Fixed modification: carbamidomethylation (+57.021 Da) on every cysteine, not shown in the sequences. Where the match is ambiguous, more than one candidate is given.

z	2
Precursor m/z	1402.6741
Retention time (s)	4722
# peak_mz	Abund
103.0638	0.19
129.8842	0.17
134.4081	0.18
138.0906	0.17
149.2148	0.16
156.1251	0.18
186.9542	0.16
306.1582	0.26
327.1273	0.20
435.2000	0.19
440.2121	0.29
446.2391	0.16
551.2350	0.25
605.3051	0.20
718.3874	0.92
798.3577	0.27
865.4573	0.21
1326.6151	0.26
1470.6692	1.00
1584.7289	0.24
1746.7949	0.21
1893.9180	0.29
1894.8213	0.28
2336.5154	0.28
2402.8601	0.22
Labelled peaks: {"306.16": "y2", "327.13": "internal PDN", "435.20": "y3", "440.21": "internal PDNL", "605.31": "y5", "718.39": "y6", "798.36": "b7", "865.46": "y7", "1470.67": "y14"}
Potential peptides:
1. TQEPDNLLFYLGSSTASDFLAVEMR - 90%
Molecular formula: C124H190N30O42S | Calculated mass: 2803.3375 Da | Explained intensity: 51% | Bond coverage: 7 of 24 | From protein: Laminin subunit alpha-1 (LAMA1, P25391) | Location: 2148-2172 | Neutral mass: 2803.334 Da

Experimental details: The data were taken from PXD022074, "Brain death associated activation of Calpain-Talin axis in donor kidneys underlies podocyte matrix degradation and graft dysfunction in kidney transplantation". The biological material was derived from Homo sapiens. Conditions of this sample: run type: fraction series; material: kidney cortex biopsy, pooled; fraction: gel slice 03. Proteins were digested with trypsin. The data come from Q Exactive HF.